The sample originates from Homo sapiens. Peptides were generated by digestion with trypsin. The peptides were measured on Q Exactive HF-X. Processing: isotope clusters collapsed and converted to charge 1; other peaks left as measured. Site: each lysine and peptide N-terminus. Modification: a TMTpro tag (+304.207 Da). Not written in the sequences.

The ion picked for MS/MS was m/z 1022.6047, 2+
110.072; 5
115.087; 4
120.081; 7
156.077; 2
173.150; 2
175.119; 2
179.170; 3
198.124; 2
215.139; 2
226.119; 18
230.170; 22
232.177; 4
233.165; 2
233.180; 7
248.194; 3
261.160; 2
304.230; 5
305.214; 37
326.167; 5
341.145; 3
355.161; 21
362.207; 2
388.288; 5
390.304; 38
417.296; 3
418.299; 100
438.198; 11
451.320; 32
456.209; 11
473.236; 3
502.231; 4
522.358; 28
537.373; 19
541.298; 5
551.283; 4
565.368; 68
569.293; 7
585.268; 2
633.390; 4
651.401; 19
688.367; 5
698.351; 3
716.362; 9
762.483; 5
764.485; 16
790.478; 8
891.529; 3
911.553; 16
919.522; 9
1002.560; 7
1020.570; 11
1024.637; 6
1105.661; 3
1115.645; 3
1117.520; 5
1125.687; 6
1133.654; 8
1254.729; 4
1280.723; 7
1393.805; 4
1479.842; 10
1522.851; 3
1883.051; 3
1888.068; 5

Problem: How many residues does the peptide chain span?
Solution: A total of 12 residues.

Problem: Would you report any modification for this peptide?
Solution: No, nothing to report.

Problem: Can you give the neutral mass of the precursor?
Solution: 2043.195 Da, calculated as (m/z − 1.00728) × 2.

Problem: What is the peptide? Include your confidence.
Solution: LFPQETLFLEAK
ID confidence: 0.99
Competing matches: none close

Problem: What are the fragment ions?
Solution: 451.320 (y1), 522.358 (y2), 651.401 (y3), 764.485 (y4), 911.553 (y5), 1024.637 (y6), 1125.687 (y7), 1254.729 (y8), 1479.842 (y10), 418.299 (b1), 565.368 (b2), 790.478 (b4), 919.522 (b5), 1020.570 (b6), 1133.654 (b7), 1280.723 (b8), 1393.805 (b9), 1522.851 (b10), 633.390 (y3-H2O), 1002.560 (b6-H2O), 1115.645 (b7-H2O), 390.304 (a1), 537.373 (a2), 762.483 (a4), 891.529 (a5), 1105.661 (a7), 198.124 (int(PQ-CO)), 215.139 (int(TL)), 226.119 (int(PQ)), 233.165 (int(LF-CO)), 261.160 (int(LF)), 355.161 (int(PQE)), 362.207 (int(TLF)), 456.209 (int(PQET)), 502.231 (int(FPQE)), 569.293 (int(PQETL)), 716.362 (int(PQETLF)), 120.081 (immonium F), 305.214 (tag ion)

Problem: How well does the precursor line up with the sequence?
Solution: m/z calculated: 1022.6024. Resulting error: +2.3 ppm.

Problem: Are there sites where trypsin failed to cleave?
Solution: None present.

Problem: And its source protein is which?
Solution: FAS-associated factor 1 (FAF1, Q9UNN5), residues 638 to 649.